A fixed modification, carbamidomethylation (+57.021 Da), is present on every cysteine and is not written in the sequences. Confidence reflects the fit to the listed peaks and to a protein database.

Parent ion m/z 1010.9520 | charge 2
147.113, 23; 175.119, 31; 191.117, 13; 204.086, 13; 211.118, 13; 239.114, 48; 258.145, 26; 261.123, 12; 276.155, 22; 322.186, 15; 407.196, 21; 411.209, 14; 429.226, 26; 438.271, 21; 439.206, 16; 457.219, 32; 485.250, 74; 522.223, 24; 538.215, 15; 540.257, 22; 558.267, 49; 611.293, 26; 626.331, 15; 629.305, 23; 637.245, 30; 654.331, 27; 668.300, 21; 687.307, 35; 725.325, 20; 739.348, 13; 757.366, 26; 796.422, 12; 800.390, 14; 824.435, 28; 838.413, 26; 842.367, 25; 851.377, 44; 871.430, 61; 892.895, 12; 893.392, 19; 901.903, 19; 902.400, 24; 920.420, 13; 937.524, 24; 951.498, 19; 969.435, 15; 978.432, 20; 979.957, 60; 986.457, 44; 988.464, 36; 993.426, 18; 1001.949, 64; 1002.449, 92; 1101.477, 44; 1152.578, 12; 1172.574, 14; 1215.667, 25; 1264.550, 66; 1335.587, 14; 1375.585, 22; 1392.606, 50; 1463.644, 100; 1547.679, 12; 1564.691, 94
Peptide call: AFTHTAQYDDAISDYFR
Reliability: 0.99
Modifications: none | Molecular formula: C91H125N23O30 | Calculated monoisotopic mass: 2019.8963 Da | Error: -3.4 ppm | Explained intensity: 67% | Bond coverage: 14 of 16 | From protein: Bifunctional purine biosynthesis protein ATIC (100116524, A0A7M7IVY6) | Location: 179-195 | Organism: Nasonia vitripennis
Annotation: y1 at 175.119, a2 at 191.117, internal TH-CO at 211.118, internal TH at 239.114, y2 at 322.186, a4 at 429.226, b4-H2O at 439.206, b4 at 457.219, y3 at 485.250, b5-H2O at 540.257, b5 at 558.267, b6-H2O at 611.293, b6 at 629.305, y5 at 687.307, b7-H2O at 739.348, b7 at 757.366, y6 at 800.390, y14-H2O^2 at 842.367, y14^2 at 851.377, y7 at 871.430, y15-H2O^2 at 892.895, y15-NH3^2 at 893.392, y15^2 at 901.903, y15^2 isotope at 902.400, b8 at 920.420, y8-NH3 at 969.435, y8 at 986.457, parent-H2O^2 at 1001.949, parent-NH3^2 at 1002.449, y9 at 1101.477, y10 at 1264.550, y11-NH3 at 1375.585, y11 at 1392.606, y12 at 1463.644, y13 at 1564.691

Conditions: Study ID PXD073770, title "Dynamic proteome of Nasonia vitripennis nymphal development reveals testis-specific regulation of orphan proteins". The sample analysed here came from Nasonia vitripennis. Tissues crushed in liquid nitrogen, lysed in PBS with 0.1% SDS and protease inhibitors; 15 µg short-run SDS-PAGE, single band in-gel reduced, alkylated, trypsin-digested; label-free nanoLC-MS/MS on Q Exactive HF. Protein digestion was performed with trypsin. Spectrometer: Q Exactive HF.